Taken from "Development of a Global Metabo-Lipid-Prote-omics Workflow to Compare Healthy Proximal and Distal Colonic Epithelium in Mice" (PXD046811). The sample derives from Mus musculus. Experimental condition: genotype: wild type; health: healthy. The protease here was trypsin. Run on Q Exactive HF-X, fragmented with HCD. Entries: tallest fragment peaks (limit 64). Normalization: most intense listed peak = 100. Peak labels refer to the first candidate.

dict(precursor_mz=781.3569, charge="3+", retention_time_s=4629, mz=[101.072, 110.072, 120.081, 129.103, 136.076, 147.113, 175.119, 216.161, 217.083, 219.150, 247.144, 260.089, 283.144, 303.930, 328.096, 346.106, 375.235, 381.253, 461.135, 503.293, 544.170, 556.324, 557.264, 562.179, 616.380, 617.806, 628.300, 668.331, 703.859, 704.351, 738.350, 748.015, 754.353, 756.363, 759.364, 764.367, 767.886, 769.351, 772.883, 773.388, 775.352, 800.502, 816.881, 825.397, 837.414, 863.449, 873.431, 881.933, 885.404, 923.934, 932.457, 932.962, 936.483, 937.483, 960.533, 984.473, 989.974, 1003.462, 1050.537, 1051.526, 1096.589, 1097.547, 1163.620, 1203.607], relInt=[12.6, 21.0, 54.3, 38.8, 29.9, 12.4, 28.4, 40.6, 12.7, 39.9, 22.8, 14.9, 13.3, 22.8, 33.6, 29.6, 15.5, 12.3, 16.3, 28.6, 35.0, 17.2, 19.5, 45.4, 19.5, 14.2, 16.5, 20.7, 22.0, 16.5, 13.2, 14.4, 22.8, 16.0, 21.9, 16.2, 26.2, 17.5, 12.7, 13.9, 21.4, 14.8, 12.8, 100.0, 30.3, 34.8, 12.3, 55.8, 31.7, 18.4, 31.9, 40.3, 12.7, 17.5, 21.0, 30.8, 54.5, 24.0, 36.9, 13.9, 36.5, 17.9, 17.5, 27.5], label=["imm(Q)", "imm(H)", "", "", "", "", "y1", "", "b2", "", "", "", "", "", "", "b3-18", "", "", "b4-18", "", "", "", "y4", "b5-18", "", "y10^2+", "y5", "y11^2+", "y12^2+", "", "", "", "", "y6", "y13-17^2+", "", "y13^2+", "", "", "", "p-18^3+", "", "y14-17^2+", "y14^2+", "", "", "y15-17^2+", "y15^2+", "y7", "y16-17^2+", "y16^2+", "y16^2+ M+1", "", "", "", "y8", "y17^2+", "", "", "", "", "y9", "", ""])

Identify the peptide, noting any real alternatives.
ESM[+15.9949]DTIDQATHLVEQAHNMR
Assignment confidence: 99%
Probably co-isolated: GDSVDQC[+57.0215]ALIQSIR (2+), giving b3 260.089, y3 375.235, y4 503.293, y5 616.380, y7 800.502, y8 960.533